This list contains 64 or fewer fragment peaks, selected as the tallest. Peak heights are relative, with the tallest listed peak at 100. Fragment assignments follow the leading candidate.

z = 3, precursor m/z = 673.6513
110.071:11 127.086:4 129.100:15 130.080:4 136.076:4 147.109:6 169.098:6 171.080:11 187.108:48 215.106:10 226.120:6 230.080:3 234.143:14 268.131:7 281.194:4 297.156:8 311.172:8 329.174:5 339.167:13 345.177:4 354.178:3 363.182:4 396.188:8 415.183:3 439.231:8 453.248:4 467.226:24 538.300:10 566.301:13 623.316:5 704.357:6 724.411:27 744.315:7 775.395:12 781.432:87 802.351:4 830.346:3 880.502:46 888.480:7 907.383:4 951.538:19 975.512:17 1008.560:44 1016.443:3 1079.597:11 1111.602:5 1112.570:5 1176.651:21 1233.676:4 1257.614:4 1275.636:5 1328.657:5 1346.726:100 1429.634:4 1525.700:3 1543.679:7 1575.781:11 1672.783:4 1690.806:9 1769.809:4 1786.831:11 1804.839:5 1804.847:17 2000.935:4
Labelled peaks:
y2+: 234.143
y6+: 704.357
y7+: 775.395
y8+: 888.480
y9+: 975.512
y10+: 1112.570
y11+: 1275.636
y14+: 1575.781
y15+: 1690.806
y16+: 1804.847
b2+: 215.106
b7+: 744.315
b8+: 907.383
b13+: 1429.634
b14+: 1543.679
y3-H2O+: 345.177
y11-H2O+: 1257.614
y15-H2O+: 1672.783
y16-H2O+: 1786.831
a2+: 187.108
immonium H: 110.071
immonium Y: 136.076
Ranking:
  DVNDGKDYHSLANNLESK 0.99
Theoretical neutral mass: 2017.9341 Da
Precursor error: -1.0 ppm
Matched intensity: 28%
Bond coverage: 12 of 17
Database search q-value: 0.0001
Measured neutral mass: 2017.932 Da

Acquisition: The proteins underwent trypsin digestion.